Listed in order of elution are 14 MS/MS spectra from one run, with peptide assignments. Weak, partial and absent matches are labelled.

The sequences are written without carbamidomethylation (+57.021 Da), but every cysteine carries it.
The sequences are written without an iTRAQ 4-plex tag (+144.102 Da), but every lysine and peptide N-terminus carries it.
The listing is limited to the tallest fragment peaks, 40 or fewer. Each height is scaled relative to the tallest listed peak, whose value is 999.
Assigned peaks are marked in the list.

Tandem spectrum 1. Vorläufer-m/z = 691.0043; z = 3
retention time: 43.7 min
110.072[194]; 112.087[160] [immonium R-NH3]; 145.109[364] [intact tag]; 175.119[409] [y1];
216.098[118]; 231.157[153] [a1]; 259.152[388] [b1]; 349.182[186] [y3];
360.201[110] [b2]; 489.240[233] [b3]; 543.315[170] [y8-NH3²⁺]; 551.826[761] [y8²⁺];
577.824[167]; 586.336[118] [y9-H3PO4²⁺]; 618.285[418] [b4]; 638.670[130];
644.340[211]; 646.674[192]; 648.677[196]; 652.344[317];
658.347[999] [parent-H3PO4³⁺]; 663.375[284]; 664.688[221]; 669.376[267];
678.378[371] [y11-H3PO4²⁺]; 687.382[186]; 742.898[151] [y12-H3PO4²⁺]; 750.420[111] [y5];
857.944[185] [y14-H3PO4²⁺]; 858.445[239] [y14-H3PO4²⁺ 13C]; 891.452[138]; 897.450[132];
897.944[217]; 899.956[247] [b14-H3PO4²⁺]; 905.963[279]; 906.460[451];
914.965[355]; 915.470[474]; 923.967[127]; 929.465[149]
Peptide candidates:
1. NTEEPSS[Phospho]PVRKESSR | confident, 98%
Modified residues: phosphorylation on S7
Species: Mus musculus

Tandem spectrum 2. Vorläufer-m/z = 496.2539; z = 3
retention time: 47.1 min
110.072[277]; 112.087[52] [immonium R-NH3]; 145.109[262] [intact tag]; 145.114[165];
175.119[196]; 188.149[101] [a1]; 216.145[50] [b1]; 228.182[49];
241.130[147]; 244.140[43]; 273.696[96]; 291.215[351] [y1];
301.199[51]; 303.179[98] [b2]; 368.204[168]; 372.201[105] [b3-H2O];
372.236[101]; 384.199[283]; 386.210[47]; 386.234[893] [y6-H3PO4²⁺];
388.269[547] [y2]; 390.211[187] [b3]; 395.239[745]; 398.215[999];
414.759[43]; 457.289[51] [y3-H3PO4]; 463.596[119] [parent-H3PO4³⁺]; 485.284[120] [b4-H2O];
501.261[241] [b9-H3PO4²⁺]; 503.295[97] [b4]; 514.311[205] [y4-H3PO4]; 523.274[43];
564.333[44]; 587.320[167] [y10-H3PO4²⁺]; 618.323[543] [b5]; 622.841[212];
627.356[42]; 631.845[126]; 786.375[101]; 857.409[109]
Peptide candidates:
1. ASSLDTRGS[Phospho]PK | confident, 98%
Modified residues: phosphorylation on S9
Species: Mus musculus

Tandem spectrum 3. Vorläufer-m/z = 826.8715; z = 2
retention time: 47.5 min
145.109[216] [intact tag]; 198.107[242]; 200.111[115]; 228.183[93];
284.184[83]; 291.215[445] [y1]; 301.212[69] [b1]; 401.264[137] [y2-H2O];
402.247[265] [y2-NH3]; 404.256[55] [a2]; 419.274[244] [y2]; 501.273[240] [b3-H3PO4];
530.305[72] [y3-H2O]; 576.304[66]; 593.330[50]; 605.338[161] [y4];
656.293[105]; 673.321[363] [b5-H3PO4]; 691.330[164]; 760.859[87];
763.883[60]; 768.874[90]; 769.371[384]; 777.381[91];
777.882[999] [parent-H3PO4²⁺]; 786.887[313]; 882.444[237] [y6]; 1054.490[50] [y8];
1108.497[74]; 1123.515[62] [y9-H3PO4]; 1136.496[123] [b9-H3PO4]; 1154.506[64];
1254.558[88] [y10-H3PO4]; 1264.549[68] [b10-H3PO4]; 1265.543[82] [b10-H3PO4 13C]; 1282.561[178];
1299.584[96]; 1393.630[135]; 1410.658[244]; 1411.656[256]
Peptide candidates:
1. RMS[Phospho]GDYNGEQK | confident, 99%
Modified residues: phosphorylation on S3
Species: Mus musculus

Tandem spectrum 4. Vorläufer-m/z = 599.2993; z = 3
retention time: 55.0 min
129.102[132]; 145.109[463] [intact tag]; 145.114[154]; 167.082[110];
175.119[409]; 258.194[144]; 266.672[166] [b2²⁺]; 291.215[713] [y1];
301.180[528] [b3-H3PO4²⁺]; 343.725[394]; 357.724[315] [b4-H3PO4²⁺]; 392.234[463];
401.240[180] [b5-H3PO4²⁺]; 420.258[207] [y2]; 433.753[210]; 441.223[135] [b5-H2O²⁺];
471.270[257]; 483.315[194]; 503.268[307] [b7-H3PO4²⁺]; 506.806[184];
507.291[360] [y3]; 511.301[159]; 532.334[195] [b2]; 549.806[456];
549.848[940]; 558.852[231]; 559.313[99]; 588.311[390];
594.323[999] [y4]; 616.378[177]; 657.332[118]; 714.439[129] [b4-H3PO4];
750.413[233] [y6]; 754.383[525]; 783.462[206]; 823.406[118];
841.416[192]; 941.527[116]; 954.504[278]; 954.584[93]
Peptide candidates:
1. KDS[Phospho]LSM[Oxidation]GVSSEK | confident, 98%
Modified residues: phosphorylation on S3 and oxidation on M6
Species: Mus musculus

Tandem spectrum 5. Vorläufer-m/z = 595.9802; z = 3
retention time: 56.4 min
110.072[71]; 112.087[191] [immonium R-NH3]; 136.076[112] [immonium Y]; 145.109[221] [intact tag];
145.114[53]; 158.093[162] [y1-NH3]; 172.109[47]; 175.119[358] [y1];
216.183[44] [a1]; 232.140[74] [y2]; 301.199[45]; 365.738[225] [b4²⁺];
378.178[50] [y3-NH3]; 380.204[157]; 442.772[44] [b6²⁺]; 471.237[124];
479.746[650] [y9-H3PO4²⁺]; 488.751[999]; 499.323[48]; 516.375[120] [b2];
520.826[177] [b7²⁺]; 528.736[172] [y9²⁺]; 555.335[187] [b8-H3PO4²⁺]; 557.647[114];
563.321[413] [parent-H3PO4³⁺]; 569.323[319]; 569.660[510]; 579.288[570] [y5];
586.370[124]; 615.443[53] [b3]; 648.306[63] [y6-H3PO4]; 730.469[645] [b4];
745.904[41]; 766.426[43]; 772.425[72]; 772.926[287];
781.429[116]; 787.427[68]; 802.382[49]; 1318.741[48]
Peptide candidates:
1. VKVDGPRS[Phospho]PSYGR | confident, 99%
Modified residues: phosphorylation on S8
Species: Mus musculus

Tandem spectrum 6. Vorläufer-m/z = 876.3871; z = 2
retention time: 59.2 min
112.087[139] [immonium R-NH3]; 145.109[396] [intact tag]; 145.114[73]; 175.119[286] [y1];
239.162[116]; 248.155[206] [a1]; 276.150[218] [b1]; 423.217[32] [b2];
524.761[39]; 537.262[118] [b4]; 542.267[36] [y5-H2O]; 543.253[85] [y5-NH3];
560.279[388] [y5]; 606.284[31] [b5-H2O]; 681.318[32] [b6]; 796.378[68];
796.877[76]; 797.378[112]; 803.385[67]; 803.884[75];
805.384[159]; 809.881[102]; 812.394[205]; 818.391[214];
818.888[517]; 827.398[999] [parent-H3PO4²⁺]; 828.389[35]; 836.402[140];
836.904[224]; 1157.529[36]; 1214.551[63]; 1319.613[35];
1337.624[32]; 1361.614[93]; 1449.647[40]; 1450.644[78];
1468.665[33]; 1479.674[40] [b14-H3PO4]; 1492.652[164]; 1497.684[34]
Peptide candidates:
1. MFGGSGTS[Phospho]SRPSSNR | unlikely, 25%
2. MFGGS[Phospho]GTSSRPSSNR | unlikely, 25%
3. MFGGSGTSS[Phospho]RPSSNR | unlikely, 20%
4. MFGGSGT[Phospho]SSRPSSNR | unlikely, 20%
Species: Mus musculus

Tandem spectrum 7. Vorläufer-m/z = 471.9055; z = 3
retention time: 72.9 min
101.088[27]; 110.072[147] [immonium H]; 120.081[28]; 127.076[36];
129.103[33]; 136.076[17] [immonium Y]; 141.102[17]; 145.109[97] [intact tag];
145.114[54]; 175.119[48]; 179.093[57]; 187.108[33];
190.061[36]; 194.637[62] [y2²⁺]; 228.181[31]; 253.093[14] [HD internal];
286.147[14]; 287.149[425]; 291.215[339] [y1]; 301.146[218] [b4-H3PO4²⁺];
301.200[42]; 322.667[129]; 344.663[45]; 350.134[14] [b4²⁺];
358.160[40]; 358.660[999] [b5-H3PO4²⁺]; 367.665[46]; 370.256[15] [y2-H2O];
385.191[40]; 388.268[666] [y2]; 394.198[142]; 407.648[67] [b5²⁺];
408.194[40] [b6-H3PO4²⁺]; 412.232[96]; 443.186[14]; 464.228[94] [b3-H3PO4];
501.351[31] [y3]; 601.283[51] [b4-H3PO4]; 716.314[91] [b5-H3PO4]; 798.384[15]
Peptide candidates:
1. SYS[Phospho]HDVLPK | possible, 55%
2. S[Phospho]YSHDVLPK | possible, 45%
Species: Mus musculus

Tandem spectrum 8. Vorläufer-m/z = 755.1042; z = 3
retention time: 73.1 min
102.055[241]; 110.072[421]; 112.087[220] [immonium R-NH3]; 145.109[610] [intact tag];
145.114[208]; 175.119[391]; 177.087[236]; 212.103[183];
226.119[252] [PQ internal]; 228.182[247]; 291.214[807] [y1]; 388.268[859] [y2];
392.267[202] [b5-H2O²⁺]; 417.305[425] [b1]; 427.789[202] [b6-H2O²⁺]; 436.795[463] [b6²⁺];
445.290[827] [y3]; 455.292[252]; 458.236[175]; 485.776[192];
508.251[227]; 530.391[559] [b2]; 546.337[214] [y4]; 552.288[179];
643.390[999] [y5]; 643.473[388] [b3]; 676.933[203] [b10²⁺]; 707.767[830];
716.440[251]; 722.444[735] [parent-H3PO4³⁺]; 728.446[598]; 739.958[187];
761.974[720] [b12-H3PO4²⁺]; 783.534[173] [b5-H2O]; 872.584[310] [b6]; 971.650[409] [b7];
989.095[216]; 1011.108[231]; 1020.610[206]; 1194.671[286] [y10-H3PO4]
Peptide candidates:
1. KLIGTAVPQRTS[Phospho]PTGPK | probable, 95%
Modified residues: phosphorylation on S12
Species: Mus musculus

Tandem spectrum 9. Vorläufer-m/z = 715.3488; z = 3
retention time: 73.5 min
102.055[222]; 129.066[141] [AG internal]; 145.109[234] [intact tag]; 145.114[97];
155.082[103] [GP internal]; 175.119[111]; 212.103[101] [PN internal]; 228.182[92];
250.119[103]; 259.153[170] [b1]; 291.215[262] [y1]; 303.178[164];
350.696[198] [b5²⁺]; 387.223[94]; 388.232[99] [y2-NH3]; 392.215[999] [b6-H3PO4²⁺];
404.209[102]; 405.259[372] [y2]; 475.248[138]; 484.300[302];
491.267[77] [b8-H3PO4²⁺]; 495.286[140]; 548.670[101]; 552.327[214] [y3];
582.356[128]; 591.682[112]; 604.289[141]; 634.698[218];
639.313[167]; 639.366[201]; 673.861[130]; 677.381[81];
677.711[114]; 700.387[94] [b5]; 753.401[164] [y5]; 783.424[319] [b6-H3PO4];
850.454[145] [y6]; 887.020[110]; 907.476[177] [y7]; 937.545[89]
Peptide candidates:
1. NIGRDT[Phospho]PTSAGPNSFNK | confident, 99%
Modified residues: phosphorylation on T6
Species: Mus musculus

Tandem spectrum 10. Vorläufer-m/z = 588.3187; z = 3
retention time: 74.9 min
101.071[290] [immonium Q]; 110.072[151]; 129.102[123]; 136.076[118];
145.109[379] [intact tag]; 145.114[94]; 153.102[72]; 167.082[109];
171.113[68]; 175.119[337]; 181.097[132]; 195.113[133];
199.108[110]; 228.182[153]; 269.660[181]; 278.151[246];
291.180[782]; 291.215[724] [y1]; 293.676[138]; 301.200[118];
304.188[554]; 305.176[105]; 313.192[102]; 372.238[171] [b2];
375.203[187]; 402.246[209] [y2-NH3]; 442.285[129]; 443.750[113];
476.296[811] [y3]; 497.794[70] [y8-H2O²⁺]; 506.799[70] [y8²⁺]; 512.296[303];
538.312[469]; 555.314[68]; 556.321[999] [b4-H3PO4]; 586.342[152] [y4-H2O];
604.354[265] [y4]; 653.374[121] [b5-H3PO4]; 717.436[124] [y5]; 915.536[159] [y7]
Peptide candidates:
1. VQTT[Phospho]PPPTIQGQK | likely, 75%
2. VQT[Phospho]TPPPTIQGQK | unlikely, 20%
Species: Mus musculus

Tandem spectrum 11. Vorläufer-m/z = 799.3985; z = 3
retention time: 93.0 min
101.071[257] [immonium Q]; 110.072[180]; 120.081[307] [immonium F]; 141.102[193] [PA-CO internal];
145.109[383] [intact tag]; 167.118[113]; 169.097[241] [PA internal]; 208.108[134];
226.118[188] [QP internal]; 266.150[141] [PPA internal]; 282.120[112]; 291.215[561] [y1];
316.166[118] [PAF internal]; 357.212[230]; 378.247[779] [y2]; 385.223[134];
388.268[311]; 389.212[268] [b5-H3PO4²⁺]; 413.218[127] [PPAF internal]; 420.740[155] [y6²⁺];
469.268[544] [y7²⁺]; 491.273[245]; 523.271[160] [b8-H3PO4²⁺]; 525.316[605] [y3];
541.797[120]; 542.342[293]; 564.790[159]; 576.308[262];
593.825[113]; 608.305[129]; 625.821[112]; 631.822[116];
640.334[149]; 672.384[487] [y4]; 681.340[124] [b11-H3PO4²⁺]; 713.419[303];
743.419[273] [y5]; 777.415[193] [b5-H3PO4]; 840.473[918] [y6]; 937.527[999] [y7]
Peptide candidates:
1. M[Oxidation]GSKS[Phospho]PGNTSQPPAFFSK | probable, 85%
2. M[Oxidation]GS[Phospho]KSPGNTSQPPAFFSK | unlikely, 15%
Modified residues: oxidation on M1 and phosphorylation on S5
Species: Mus musculus

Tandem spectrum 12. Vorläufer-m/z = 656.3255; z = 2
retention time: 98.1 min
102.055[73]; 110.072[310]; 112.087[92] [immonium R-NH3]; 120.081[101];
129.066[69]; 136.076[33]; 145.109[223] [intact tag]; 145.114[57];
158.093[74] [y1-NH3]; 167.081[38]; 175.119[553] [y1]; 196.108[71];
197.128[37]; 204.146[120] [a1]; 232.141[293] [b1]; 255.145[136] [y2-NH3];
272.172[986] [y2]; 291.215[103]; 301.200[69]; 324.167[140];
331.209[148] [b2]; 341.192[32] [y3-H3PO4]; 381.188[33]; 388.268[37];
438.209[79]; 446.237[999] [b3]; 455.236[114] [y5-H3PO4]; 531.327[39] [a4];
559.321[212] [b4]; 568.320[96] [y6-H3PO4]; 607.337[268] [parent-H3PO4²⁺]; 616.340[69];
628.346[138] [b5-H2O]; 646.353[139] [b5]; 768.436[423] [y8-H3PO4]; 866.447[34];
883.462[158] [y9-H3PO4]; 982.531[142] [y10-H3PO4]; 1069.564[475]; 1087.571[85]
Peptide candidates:
1. SVDISLGGS[Phospho]PR | confident, 99%
Modified residues: phosphorylation on S9
Species: Mus musculus

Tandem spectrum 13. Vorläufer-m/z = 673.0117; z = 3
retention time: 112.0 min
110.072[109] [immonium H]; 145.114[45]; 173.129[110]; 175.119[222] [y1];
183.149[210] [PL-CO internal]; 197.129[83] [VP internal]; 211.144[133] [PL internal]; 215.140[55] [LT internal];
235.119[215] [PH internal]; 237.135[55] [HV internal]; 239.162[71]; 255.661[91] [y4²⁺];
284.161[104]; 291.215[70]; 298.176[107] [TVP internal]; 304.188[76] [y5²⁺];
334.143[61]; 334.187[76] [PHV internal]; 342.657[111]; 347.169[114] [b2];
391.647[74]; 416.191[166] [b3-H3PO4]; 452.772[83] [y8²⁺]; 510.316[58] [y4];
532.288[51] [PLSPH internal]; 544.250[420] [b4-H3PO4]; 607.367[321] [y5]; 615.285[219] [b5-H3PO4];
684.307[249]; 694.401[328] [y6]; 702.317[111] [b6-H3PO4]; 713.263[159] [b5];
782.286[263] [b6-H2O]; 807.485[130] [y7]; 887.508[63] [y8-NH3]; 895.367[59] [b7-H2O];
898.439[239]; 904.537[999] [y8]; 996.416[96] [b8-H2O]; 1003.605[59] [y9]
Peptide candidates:
1. SDS[Phospho]QASLTVPLSPHVVR | confident, 98%
Modified residues: phosphorylation on S3
Species: Mus musculus

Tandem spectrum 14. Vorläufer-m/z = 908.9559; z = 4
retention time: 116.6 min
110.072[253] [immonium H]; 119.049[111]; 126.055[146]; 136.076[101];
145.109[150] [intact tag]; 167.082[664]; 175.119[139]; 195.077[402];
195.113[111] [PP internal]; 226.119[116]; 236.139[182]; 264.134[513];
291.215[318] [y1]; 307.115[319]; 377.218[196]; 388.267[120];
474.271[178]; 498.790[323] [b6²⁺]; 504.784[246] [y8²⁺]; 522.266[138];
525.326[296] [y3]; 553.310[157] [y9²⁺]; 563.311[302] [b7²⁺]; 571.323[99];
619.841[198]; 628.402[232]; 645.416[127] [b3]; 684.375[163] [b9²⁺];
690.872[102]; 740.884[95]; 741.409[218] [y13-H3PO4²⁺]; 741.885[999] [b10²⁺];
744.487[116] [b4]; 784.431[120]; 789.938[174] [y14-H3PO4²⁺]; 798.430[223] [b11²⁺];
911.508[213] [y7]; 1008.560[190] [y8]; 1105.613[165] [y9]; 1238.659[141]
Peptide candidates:
1. VKEVHDELEDLPS[Phospho]PPPPLS[Phospho]PPPTTSPHK | confident, 99%
Modified residues: phosphorylation on S13 and phosphorylation on S19
Species: Mus musculus

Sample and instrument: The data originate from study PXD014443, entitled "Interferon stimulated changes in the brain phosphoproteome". The sample analysed here came from Mus musculus. Sample conditions: material: primary astrocytes; extract: singly phosphorylated peptides; fraction: 2. The proteins had been digested by trypsin. These spectra were measured on Q Exactive.